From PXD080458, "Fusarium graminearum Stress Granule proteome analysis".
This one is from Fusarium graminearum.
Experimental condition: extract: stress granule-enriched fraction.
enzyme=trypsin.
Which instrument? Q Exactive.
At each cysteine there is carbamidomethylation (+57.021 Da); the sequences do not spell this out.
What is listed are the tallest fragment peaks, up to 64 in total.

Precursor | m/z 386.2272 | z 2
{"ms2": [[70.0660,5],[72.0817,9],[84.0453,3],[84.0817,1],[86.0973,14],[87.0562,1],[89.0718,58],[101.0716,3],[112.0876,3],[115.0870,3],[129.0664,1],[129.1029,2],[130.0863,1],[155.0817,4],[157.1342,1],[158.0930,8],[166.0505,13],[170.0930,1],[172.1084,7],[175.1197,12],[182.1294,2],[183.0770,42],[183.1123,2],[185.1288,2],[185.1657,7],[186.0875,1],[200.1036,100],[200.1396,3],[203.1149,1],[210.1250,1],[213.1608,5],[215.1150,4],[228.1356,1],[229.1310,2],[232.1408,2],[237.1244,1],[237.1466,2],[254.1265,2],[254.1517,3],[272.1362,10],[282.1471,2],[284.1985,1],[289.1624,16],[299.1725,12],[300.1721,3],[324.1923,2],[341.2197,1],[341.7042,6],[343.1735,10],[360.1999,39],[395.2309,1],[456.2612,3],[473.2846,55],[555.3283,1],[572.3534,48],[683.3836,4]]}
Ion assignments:
ion	m/z
V immonium	72.08
Q-NH3 immonium	84.05
L/I immonium	86.10
Q immonium	101.07
R-NH3 immonium	112.09
int. AG	129.07
int. LA-CO	157.13
y_1-NH3	158.09
a_2	172.11
y_1	175.12
b_2-NH3	183.08
int. LA	185.13
int. VL-CO	185.17
int. AGG	186.09
b_2	200.10
int. QV-CO	200.14
int. VL	213.16
y_2-NH3	215.12
int. QV	228.14
y_2	232.14
y_5++	237.15
y_3-NH3	272.14
b_3-NH3	282.15
int. VLA	284.20
y_3	289.16
b_3	299.17
int. QVL	341.22
y_4-NH3	343.17
y_4	360.20
b_4-NH3	395.23
y_5-NH3	456.26
y_5	473.28
y_6-NH3	555.33
y_6	572.35
y_7-NH3	683.38
Peptide call: AQVLAGGR
Match confidence: 99%
Other possibilities: -
Chemical formula: C32H58N12O10 | Calculated mass: 770.4399 Da | Precursor mass error: -0.1 ppm | Explained intensity: 79% | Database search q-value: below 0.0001 | From protein: Succinate--CoA ligase [ADP-forming] subunit beta, mitochondrial (FUG_LOCUS562353, A0A2H3HG16) | Location: 81-88 | Taxon: Gibberella zeae | Observed mass: 770.440 Da